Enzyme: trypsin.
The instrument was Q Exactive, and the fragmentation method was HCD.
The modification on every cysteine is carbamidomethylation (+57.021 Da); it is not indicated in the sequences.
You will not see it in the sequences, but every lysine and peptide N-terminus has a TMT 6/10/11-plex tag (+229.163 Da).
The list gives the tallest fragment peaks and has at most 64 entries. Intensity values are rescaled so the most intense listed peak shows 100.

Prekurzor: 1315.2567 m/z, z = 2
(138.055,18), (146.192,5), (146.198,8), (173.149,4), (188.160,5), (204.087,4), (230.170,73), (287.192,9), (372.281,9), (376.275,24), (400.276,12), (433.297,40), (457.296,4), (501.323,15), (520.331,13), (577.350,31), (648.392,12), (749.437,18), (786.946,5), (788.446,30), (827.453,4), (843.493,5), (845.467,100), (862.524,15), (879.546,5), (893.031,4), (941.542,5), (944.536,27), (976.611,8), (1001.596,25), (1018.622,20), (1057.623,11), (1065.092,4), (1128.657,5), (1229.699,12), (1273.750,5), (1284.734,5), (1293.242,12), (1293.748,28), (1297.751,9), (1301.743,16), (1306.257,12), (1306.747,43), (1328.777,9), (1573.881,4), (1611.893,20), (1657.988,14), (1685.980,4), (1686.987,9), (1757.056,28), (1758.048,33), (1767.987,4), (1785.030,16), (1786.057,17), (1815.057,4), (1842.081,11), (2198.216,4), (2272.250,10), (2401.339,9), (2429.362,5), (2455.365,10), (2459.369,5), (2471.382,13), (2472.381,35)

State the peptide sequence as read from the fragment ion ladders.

The precursor appears at m/z 1315.2567 with charge 2+; its neutral mass is 2628.499 Da.

Series: y; read from: C-terminus; start: water plus a proton (19.018):
y1 376.275: +357.257 = K(+229.16)
y2 433.297: +57.022 = G
y3 520.331: +87.034 = S
y4 577.350: +57.019 = G
y6 788.446: +211.096 = a gap that could be N + P
y7 845.467: +57.021 = G
y8 944.536: +99.069 = V
y9 1057.623: +113.087 = L/I
y10 1128.657: +71.034 = A
y11 1229.699: +101.042 = T
y12 1328.777: +99.078 = V
y ion 1611.893: +283.116 = a gap that could be P + W
y ion 1767.987: +156.094 = R
Beyond the last y ion, up to the whole peptide (MH+): 861.52 = a gap of unknown composition

b series, N-terminal end first, starting from the mass of a proton (1.007):
b1 287.192: +286.185 = G with the terminal +229.16
b2 400.276: +113.084 = L/I
b3 501.323: +101.047 = T
b4 648.392: +147.069 = F
b5 749.437: +101.045 = T
b6 862.524: +113.087 = L/I
b7 1018.622: +156.098 = R
b ion 1301.743: +283.121 = a gap that could be P + W
b ion 1685.980: +384.237 = a gap of unknown composition
b ion 1785.030: +99.050 = V

So far the sequence reads GLTFTLR[gap 283.121]VTALVG[gap 211.096]GSGK, with masses in place of the unread parts. Leu and Ile weigh the same, so both are written L.

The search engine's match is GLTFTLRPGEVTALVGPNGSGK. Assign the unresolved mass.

Gap 283.121 -> PGE (283.117)
Gap 211.096 -> PN (211.096)
The whole peptide comes to 2628.500 Da, against 2628.499 measured.

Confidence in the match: confident
Interpreted peaks: 845.467: y7, 230.170: intact tag, 1306.747: precursor-NH3++, 433.297: y2, 1758.048: a15 isotope, 577.350: y4, 788.446: y6, 1757.056: a15, 944.536: y8, 1001.596: b7-NH3, 376.275: y1, 1018.622: b7, 1611.893: y15, 749.437: b5, 1785.030: b15, 1301.743: b10, 862.524: b6, 501.323: b3, 1657.988: a14, 520.331: y3, 648.392: b4, 1229.699: y11, 1306.257: precursor-H2O++, 400.276: b2, 1057.623: y9, 1842.081: b16, 1328.777: y12, 287.192: b1, 372.281: a2, 843.493: b14++, 1273.750: a10, 786.946: b13++, 1128.657: y10, 827.453: y7-H2O, 1065.092: y19++, 893.031: b15++, 1767.987: y16, 1685.980: b14